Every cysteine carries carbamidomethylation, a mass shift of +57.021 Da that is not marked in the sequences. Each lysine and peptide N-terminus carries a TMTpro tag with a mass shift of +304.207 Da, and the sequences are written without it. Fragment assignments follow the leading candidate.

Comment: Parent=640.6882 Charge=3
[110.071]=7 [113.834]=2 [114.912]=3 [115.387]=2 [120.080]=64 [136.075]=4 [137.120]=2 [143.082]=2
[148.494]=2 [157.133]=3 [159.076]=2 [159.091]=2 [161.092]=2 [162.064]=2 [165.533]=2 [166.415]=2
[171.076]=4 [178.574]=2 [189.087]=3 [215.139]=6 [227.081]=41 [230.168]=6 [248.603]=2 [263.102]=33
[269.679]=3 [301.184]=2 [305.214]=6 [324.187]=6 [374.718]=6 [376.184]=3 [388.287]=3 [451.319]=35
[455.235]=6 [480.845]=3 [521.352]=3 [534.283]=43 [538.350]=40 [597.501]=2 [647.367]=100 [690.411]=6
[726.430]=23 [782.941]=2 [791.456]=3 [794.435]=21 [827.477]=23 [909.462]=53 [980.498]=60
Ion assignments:
- 451.319: y1 +K
- 538.350: y2 +S
- 269.679: y2^2
- 726.430: y4 +ST
- 827.477: y5 +T
- 534.283: b3 +GGD
- 647.367: b4 +L
- 794.435: b5 +F
- 909.462: b6 +D
- 980.498: b7 +A
- 161.092: TS-CO internal
- 171.076: TS-H2O internal
- 189.087: TS internal
- 215.139: IT internal
- 263.102: FD internal
- 376.184: DLF internal
- 120.080: imm. F
- 305.214: cleaved tag
Top hit: GGDLFDAITSTSK [98%]
Mods: only the fixed ones
Monoisotopic mass: 1919.0497 Da
Explained intensity: 80%
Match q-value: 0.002
Precursor neutral mass: 1919.043 Da
Order not shown by the fragments: G1-D3, S10-T11

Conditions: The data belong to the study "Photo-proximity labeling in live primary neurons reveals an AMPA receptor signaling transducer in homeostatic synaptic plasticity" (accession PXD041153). The sample material stems from Rattus norvegicus. Sample conditions: material: primary neurons. The digesting enzyme was trypsin. Run on Orbitrap Exploris 480. These are deconvoluted peaks, so an ion of higher charge, the precursor included, can appear at its 1+ m/z.